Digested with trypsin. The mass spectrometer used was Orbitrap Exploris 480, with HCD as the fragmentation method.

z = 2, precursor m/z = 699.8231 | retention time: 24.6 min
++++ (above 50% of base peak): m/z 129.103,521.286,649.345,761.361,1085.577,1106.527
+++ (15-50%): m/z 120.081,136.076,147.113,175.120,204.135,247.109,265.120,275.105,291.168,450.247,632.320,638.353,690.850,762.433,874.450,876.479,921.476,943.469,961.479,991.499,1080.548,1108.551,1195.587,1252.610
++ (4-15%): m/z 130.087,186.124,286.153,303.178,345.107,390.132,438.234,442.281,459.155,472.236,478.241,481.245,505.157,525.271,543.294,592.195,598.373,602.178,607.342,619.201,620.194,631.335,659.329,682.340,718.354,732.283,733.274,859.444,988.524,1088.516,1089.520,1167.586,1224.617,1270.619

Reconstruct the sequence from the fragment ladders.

The precursor is at m/z 699.8231, its charge is 2+, and its neutral mass is 1397.632 Da.

From a start of water plus a proton (19.018), the y ions read from the C-terminal end:
y1 175.120: +156.102 = R
y2 303.178: +128.058 = Q
y3 450.247: +147.069 = F
y4 521.286: +71.039 = A
y5 649.345: +128.059 = Q
y6 762.433: +113.088 = L/I
y7 876.479: +114.046 = N
y8 991.499: +115.020 = D
y9 1106.527: +115.028 = D
From the final y ion to the full peptide (MH+): 292.11 = a mass that would fit E + Y

Sequence with mass gaps: [292.11]DDNLQAFQR. Mass does not tell L from I, so L stands for either.

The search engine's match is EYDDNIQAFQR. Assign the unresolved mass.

The gap of 292.11 is EY, calculated 292.106.
Calculated mass 1397.621 Da; observed 1397.632 Da.

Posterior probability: 0.99
Ion assignments:
m/z 649.345: y5
m/z 521.286: y4
m/z 1106.527: y9
m/z 265.120: a2
m/z 120.081: Imm-F
m/z 450.247: y3
m/z 762.433: y6
m/z 991.499: y8
m/z 136.076: Imm-Y
m/z 876.479: y7
m/z 175.120: y1
m/z 632.320: y5-NH3
m/z 275.105: b2-H2O
m/z 303.178: y2
m/z 732.283: b6-H2O
m/z 390.132: b3-H2O
m/z 619.201: b5-H2O
m/z 345.107: internal-DDN
m/z 505.157: b4-H2O
m/z 859.444: y7-NH3
m/z 620.194: b5-NH3
m/z 286.153: y2-NH3
m/z 733.274: b6-NH3
m/z 1088.516: y9-H2O